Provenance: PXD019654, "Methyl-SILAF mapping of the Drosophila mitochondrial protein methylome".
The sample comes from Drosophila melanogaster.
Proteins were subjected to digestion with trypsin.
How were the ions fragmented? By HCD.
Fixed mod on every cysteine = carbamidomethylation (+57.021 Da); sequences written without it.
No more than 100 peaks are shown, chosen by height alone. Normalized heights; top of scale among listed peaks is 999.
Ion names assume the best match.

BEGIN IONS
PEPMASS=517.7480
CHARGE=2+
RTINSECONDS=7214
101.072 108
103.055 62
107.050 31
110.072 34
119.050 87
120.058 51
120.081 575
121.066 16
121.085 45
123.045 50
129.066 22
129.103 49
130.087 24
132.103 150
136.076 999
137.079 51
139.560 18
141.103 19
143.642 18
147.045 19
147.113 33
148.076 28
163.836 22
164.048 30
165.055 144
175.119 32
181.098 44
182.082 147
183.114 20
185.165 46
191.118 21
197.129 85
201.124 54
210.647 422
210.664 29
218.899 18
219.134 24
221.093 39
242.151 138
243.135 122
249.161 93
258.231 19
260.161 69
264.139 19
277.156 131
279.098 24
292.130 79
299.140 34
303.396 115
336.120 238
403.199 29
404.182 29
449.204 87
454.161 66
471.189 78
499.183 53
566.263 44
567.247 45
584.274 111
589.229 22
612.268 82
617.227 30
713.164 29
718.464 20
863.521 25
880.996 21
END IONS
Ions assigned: y1 +L 132.10, y2 +Q 260.16, b2 +YG 221.09, b3 +D 336.12, b4 +Y 499.18, b5 +L 612.27, y2-H2O 242.15, y2-NH3 243.14, a4 471.19, a5 584.27, internal-GDYL 449.20, immonium Q 101.07, immonium Y 136.08, immonium Y 13C 137.08
Proposed sequence: YGDYLYQL [firm]
Mods: none
Molecular formula: C50H67N9O15
Mass error: +5.6 ppm
Cleavages seen: 6 of 7
Measured neutral mass: 1033.481 Da
Peptide ends: one end was not made by the enzyme
Order not fixed by the main ion series: Y1-G2